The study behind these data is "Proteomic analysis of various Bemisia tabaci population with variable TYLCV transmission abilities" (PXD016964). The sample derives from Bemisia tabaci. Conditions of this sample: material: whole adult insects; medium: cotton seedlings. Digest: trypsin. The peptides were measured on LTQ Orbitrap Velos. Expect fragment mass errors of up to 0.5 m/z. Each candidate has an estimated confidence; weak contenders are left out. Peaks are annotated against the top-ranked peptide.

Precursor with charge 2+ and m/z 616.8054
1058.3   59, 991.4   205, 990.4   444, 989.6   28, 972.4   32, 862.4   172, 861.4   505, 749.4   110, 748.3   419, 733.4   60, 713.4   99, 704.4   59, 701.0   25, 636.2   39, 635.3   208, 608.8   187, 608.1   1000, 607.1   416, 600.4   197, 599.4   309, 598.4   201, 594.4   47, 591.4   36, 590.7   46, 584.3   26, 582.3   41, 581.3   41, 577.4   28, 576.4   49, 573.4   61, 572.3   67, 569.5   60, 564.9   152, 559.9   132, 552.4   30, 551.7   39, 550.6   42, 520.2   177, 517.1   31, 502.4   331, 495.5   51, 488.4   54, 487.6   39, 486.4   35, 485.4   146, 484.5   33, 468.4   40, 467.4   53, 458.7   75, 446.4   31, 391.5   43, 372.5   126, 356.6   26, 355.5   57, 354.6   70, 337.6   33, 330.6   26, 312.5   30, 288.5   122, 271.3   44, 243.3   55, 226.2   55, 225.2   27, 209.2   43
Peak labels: y4 (520.2), y5 (635.3), y6 (748.3), y7 (861.4), y8 (990.4), y9^2 (559.9), b2 (243.3), b4 (485.4), b5 (598.4), b6 (713.4), y8-H2O (972.4), b2-H2O (225.2), b2-NH3 (226.2), b5-NH3 (581.3), precursor-H2O^2 (608.1), precursor-NH3^2 (608.8), b4 13C (486.4), y5 13C (636.2), y6 13C (749.4), y7 13C (862.4), y8 13C (991.4)
Interpretation: NKEILDETDR (fairly confident, 90%)
Calculated monoisotopic mass: 1231.6044 Da
Precursor error: -6.6 ppm
Protein match: BRO1 domain-containing protein (BEMITA_LOCUS14268, A0A9P0FA93)
Protein positions: 444-453
Organism: Bemisia tabaci